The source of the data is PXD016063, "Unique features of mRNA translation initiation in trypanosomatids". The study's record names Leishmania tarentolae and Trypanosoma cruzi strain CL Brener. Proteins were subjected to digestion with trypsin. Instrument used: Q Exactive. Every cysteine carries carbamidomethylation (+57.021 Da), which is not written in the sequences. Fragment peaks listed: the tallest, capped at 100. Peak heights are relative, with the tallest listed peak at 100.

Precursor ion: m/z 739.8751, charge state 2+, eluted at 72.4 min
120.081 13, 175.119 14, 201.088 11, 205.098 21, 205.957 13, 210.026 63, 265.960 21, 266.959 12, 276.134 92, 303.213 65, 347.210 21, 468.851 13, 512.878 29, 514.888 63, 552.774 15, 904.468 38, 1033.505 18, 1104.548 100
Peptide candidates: {"FGAVAENCVLDKR": 0.99}
Chemical formula: C63H103N19O20S; Calculated mass: 1477.7347 Da; Share of listed intensity explained: 62%; Bond coverage: 7 of 12; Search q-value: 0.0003; Observed mass: 1477.736 Da
Assigned peaks: 175.119: y1, 303.213: y2, 904.468: y7, 1033.505: y8, 1104.548: y9, 552.774: y9++, 205.098: b2, 276.134: b3, 201.088: internal-AE, 120.081: F immonium